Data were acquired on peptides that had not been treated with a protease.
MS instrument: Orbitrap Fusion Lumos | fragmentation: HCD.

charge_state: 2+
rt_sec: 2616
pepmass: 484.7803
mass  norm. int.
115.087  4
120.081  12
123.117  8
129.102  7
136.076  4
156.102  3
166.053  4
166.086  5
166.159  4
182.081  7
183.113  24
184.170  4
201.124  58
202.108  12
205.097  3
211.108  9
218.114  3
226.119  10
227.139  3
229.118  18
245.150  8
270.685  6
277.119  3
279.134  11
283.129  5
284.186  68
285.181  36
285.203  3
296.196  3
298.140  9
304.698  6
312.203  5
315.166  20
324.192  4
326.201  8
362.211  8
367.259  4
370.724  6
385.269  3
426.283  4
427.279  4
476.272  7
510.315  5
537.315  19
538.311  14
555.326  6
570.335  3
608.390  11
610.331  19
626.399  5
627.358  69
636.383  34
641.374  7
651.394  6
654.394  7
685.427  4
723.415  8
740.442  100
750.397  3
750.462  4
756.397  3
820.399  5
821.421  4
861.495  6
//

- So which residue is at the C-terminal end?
  A (alanine).

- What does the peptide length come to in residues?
  9 residues in total.

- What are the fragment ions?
  218.114 -> y2 +QA, 315.166 -> y3 +P, 570.335 -> y5 +RV, 627.358 -> y6 +G, 740.442 -> y7 +I, 370.724 -> y7(2+), 229.118 -> b2 +EV, 555.326 -> b5 +IGR, 654.394 -> b6 +V, 298.140 -> y3-17, 610.331 -> y6-17, 723.415 -> y7-17, 362.211 -> y7-17(2+), 211.108 -> b2-18, 324.192 -> b3-18, 537.315 -> b5-18, 636.383 -> b6-18, 861.495 -> b8-18, 201.124 -> a2, 626.399 -> a6, 476.272 -> p-17(2+), 226.119 -> internal-PQ, 426.283 -> internal-VIGR

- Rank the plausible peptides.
  EVIGRVPQA - 99%

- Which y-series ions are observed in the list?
  y2, y3, y5, y6 and y7.